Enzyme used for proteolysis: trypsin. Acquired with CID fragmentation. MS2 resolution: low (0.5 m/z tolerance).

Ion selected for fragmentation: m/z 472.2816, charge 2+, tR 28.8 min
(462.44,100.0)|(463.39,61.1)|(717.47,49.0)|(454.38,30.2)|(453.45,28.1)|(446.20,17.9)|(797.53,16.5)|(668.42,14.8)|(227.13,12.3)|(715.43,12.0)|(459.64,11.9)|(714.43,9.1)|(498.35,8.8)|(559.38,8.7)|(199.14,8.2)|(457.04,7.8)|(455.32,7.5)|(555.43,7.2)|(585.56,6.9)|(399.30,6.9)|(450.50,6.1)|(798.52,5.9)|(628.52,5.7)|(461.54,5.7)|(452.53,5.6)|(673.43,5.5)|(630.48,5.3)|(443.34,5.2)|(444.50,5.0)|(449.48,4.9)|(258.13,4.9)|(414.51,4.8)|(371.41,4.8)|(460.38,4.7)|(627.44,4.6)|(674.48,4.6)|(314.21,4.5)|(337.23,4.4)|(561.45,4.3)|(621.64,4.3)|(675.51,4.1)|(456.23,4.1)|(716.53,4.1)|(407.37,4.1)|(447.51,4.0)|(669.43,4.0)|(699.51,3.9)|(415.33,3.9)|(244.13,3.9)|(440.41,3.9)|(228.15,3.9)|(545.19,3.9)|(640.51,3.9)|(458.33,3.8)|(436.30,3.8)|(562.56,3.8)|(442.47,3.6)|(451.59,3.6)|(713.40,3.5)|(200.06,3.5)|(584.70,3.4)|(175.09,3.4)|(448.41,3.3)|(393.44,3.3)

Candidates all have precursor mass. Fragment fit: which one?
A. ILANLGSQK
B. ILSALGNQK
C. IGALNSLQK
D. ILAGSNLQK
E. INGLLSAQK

ILSALGNQK, listed as B. b and y ions matched in the spectrum: 5 for A, 11 for B, 3 for C, 6 for D and 5 for E.

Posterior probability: 99%
Assignments: 199.14 is a2, 227.13 is b2, 314.21 is b3, 446.20 is y4, 498.35 is b5, 555.43 is b6, 559.38 is y5, 630.48 is y6, 699.51 is y7-H2O, 717.47 is y7, 797.53 is b8, 798.52 is b8 13C